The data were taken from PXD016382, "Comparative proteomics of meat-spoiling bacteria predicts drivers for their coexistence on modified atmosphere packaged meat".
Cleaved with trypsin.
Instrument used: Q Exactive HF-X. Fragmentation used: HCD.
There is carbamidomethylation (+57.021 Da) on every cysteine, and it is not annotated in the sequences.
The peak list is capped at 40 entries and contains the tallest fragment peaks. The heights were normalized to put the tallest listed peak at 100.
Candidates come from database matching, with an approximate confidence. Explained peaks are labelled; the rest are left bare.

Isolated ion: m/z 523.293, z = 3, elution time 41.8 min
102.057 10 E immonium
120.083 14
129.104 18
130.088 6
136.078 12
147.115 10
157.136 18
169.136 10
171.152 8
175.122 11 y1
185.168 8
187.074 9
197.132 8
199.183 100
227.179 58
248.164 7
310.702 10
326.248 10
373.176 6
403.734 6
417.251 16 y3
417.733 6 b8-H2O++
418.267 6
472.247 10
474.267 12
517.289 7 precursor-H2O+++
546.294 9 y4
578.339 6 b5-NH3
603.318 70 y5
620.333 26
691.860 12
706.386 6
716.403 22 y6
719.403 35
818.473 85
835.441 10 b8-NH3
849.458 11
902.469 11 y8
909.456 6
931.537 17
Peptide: QQKPLAGELGEIER [fairly confident, 90%]
PTMs: none; Monoisotopic mass: 1566.8366 Da; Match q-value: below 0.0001; Taxon: Carnobacterium divergens; Precursor neutral mass: 1566.857 Da; Order not fixed by the main ion series: Q1-A6, G7-E8, I12-E13